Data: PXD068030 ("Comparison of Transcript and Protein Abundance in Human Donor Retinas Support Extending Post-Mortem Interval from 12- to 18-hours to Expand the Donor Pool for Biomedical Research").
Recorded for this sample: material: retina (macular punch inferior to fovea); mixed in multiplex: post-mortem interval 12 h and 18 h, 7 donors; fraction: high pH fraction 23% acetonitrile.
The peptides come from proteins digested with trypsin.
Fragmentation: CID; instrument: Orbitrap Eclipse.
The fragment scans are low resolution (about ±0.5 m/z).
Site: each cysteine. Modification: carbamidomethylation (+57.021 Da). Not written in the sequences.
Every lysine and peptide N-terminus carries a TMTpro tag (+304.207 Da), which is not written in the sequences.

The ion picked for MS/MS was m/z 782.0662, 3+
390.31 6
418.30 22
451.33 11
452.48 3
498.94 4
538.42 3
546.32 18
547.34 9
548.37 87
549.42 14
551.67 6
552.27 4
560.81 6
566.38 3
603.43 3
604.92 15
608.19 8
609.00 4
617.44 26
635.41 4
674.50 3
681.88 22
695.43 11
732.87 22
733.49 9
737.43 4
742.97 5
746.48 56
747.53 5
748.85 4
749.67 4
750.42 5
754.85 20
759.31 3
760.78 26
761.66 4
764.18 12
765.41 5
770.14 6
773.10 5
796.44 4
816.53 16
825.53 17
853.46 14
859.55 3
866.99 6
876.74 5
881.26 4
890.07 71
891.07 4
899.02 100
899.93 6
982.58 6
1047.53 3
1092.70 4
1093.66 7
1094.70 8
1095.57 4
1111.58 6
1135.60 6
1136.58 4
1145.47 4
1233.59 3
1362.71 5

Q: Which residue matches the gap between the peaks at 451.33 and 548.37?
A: The observed gap, 97.04, agrees with the residue mass of proline (P), 97.05.

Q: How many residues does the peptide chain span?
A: A total of 15 residues.

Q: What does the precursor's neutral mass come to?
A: The calculation (m/z − 1.00728) × 3 returns 2343.177 Da.

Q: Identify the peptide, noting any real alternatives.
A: LMHM(ox)ADTIEEGTM(ox)PK (fairly high, 85%) / LM(ox)HMADTIEEGTM(ox)PK (very low, 15%)
The peaks do not settle the modification site.

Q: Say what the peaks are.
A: 548.37 is y2, 746.48 is b10++, 617.44 is b8++, 418.30 is b1, 681.88 is b9++, 825.53 is b12++, 816.53 is b12-H2O++, 853.46 is y5, 695.43 is y3, 451.33 is y1, 560.81 is b7++, 1111.58 is y7, 390.31 is a1, 982.58 is y6, 1362.71 is b9, 796.44 is y4, 452.48 is y1 M+1, 1233.59 is b8

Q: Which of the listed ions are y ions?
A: y1, y2, y3, y4, y5, y6 and y7.

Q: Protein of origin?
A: Guanine nucleotide-binding protein G(t) subunit alpha-1 (GNAT1, P11488), residues 103 to 117.